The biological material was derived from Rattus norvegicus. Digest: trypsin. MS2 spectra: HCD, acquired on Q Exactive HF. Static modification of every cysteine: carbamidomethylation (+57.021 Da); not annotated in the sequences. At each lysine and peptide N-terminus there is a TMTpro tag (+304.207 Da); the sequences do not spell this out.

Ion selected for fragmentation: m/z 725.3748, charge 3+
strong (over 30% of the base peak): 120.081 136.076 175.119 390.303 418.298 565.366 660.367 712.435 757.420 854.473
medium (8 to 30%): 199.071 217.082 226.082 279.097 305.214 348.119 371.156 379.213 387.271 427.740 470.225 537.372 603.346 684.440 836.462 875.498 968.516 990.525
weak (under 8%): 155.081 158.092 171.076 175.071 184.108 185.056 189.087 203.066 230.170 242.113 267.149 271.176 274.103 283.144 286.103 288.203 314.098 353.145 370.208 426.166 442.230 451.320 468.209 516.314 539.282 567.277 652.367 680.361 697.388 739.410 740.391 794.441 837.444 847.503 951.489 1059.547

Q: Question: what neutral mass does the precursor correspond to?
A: 2173.103 Da, the result of (m/z minus 1.00728) times 3.

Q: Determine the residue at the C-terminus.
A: R (arginine).

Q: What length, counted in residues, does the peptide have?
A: 16 amino acid residues.

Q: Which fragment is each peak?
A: {"y1": 175.119, "y2": 288.203, "y3": 387.271, "y4": 516.314, "y5": 603.346, "y6": 660.367, "y7": 757.420, "y7++": 379.213, "y8": 854.473, "y8++": 427.740, "y9": 968.516, "b1": 418.298, "b2": 565.366, "b3": 712.435, "b4": 875.498, "b5": 990.525, "y1-NH3": 158.092, "y2-NH3": 271.176, "y7-H2O": 739.410, "y7-NH3": 740.391, "y7-H2O++": 370.208, "y8-H2O": 836.462, "y8-NH3": 837.444, "y9-NH3": 951.489, "b6-H2O": 1059.547, "a1": 390.303, "a2": 537.372, "a3": 684.440, "a4": 847.503, "PG internal": 155.081, "DS-CO internal": 175.071, "DS-H2O internal": 185.056, "SE-CO internal": 189.087, "SE-H2O internal": 199.071, "DS internal": 203.066, "SE internal": 217.082, "PGS internal": 242.113, "GSE internal": 274.103, "YD internal": 279.097, "PGSE internal": 371.156, "FYD internal": 426.166, "PPGSE internal": 468.209, "PGSEV internal": 470.225, "PPGSEV internal": 567.277, "imm. F": 120.081, "imm. Y": 136.076, "intact tag": 305.214}

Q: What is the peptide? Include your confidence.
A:
  IFFYDSENPPGSEVLR: 0.99

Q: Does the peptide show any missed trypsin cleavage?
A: Count: 0.

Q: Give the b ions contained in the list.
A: b1, b2, b3, b4 and b5.

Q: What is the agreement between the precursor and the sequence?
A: The calculated m/z is 725.3745, so the error is +0.4 ppm.